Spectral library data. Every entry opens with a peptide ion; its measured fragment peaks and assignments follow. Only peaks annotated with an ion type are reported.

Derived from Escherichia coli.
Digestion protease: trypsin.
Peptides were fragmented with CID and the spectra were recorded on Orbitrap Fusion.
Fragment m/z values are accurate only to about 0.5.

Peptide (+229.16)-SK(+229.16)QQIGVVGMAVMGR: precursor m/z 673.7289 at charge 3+
363.10 : 166 "y3" | 465.97 : 830 "b4^2" |
522.51 : 864 "b5^2" | 551.34 : 352 "b6^2" |
600.27 : 999 "b7^2" | 649.90 : 996 "b8^2" |
667.99 : 599 "precursor-18^3" | 721.28 : 737 "y7" |
722.22 : 413 "y7 13C" | 743.95 : 375 "b10^2" |
779.73 : 919 "b11^2" | 820.35 : 447 "y8" |
821.39 : 306 "y8 13C" | 828.94 : 208 "b12^2" |
919.62 : 158 "y9" | 976.43 : 809 "y10" |
977.48 : 510 "y10 13C"
Confidence: 0.99

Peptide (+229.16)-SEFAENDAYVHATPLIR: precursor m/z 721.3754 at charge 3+
404.19 : 254 "y7^2" | 498.31 : 271 "y4" |
547.72 : 160 "b8^2" | 571.02 : 464 "y10^2" |
599.36 : 505 "y5" | 600.44 : 231 "y5 13C" |
628.71 : 128 "b9^2 or y11^2" | 664.28 : 228 "b4" |
670.32 : 794 "y6" | 685.48 : 357 "y12^2" |
746.79 : 360 "b11^2" | 782.65 : 455 "b12^2" |
793.29 : 248 "b5" | 794.25 : 141 "b5 13C" |
807.42 : 999 "y7" | 808.41 : 493 "y7 13C" |
832.82 : 200 "b13^2" | 906.45 : 256 "y8" |
994.51 : 180 "b16^2" | 1022.43 : 474 "b7" |
1023.48 : 286 "b7 13C" | 1093.47 : 517 "b8" |
1094.46 : 264 "b8 13C" | 1256.54 : 358 "b9" |
1257.56 : 183 "b9 13C" | 1355.53 : 330 "b10" |
1356.57 : 324 "b10 13C"
Confidence: 0.99

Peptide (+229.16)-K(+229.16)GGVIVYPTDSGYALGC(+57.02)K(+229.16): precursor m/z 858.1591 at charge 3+
376.36 : 124 "y1" | 506.80 : 641 "b6^2" |
593.26 : 460 "y3" | 699.62 : 466 "y11^2" |
706.45 : 447 "y4" | 745.09 : 647 "b10^2" |
777.47 : 236 "y5" | 781.34 : 151 "y12^2" |
830.49 : 152 "y13^2" | 898.30 : 331 "b13^2" |
934.49 : 476 "b14^2" | 990.84 : 999 "b15^2" |
993.53 : 102 "y17^2" | 1012.61 : 239 "b6" |
1084.60 : 205 "y8" | 1175.70 : 440 "b7" |
1176.59 : 317 "b7 13C" | 1397.70 : 323 "y11" |
1398.65 : 324 "y11 13C"
Confidence: 0.99